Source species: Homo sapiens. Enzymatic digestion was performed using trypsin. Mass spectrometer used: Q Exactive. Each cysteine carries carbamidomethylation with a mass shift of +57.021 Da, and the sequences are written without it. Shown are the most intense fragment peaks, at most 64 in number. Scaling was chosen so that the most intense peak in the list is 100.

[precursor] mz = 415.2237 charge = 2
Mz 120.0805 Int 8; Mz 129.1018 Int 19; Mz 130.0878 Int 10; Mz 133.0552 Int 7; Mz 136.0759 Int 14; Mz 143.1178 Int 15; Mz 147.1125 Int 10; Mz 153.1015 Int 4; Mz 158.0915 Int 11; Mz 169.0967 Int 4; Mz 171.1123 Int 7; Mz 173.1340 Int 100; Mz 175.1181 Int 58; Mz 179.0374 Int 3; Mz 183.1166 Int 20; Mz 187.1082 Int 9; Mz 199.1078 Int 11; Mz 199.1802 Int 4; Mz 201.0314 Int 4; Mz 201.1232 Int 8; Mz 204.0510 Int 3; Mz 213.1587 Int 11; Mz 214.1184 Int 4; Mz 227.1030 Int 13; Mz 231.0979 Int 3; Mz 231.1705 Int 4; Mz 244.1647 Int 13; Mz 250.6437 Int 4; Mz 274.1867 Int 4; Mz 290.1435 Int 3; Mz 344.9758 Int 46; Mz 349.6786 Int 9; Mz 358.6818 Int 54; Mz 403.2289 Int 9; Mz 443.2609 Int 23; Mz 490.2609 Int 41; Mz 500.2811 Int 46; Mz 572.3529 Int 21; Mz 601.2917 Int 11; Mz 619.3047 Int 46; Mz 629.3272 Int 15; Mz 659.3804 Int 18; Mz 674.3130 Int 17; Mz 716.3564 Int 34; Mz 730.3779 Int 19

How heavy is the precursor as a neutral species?
From (m/z − 1.00728) × 2 we get 828.433 Da.

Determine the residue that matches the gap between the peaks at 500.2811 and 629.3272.
Observed difference: 129.0461. Matching residue: glutamate (E). Residue mass: 129.0426.

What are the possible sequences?
1) VTEPLDR | 98%

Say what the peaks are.
158.0915 → y1-NH3
175.1181 → y1
201.1232 → b2
250.6437 → y4 2+
290.1435 → y2
403.2289 → y3
500.2811 → y4
629.3272 → y5
730.3779 → y6

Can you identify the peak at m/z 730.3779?
The signal at m/z 730.3779 corresponds to y6, namely the last 6 residues (TEPLDR), charge 1+.

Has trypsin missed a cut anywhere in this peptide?
Missed sites: 0.

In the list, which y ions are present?
y1, y2, y3, y4, y5 and y6.

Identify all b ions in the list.
b2.